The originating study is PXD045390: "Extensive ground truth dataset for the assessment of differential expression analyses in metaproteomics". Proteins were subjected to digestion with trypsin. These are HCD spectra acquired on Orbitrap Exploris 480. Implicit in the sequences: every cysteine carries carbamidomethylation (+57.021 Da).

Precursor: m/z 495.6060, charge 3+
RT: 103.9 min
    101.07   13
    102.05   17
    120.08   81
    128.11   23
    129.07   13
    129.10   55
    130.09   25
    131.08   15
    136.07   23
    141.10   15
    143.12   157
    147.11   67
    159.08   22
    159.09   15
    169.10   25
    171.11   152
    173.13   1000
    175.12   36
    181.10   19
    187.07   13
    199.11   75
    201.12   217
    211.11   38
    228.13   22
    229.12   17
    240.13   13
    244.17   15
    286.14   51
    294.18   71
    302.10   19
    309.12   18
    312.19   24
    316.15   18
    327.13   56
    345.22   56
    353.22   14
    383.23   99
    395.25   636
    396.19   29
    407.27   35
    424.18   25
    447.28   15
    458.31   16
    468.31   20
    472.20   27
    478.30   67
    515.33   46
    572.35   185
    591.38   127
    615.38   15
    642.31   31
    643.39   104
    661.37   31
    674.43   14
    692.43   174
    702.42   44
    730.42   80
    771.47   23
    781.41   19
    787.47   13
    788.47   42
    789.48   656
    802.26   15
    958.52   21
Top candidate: AVGLDADLSAGGLGLR
How sure: secure, 99%
Mods: none
Theoretical neutral mass: 1483.7995 Da
Precursor error: -2.2 ppm
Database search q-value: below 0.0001
Precursor neutral mass: 1483.796 Da
Order not fixed by the main ion series: A1-V2, L4-A6, G14-L15
Peaks accounted for: 572.35 [y6]; 143.12 [a2]; 171.11 [b2]; 643.39 [y7]; 730.42 [y8]; 345.22 [y3]; 515.33 [y5]; 175.12 [y1]; 642.31 [b7]; 228.13 [b3]; 958.52 [y10]; 458.31 [y4]
Further peaks fit a co-eluting peptide: SIPTLAIFK/2 at m/z 495.30, with 147.11 [y1]; 201.12 [b2]; 294.18 [y2]; 407.27 [y3]; 478.30 [y4]; 591.38 [y5]; 692.43 [y6]; 789.48 [y7]